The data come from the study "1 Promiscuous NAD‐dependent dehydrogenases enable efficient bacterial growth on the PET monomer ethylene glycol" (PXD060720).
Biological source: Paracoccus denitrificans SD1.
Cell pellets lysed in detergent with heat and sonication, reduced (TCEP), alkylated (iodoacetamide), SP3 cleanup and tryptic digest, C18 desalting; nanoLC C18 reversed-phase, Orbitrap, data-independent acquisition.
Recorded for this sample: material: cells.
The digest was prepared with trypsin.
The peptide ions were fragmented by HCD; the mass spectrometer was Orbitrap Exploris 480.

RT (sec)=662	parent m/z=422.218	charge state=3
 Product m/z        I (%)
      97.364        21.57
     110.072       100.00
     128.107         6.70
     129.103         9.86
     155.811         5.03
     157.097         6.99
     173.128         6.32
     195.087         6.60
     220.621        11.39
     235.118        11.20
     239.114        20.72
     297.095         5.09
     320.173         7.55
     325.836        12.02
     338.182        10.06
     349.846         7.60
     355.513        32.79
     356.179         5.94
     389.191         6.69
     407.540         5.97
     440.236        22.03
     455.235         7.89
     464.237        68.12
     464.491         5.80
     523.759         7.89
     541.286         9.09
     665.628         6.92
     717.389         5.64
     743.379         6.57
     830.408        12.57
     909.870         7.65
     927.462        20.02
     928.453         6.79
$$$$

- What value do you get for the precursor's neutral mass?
  Taking the proton mass 1.00728 off the m/z and then multiplying by 3 gives 1263.632 Da.

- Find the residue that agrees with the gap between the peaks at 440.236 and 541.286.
  The gap comes to 101.050. The residue that fits is threonine (T), residue mass 101.048.

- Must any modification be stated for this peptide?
  None.

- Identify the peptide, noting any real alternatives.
  1. VTHPSTTTHQR, 0.99

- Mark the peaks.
  * 110.072 = Imm-H
* 464.237 = y8++
* 355.513 = y9+++
* 440.236 = y3
* 239.114 = int(TH)
* 927.462 = y8
* 830.408 = y7
* 220.621 = y3++
* 235.118 = int(HP)
* 338.182 = b3
* 541.286 = y4
* 523.759 = y9-H2O++
* 320.173 = b3-H2O
* 743.379 = y6
* 173.128 = a2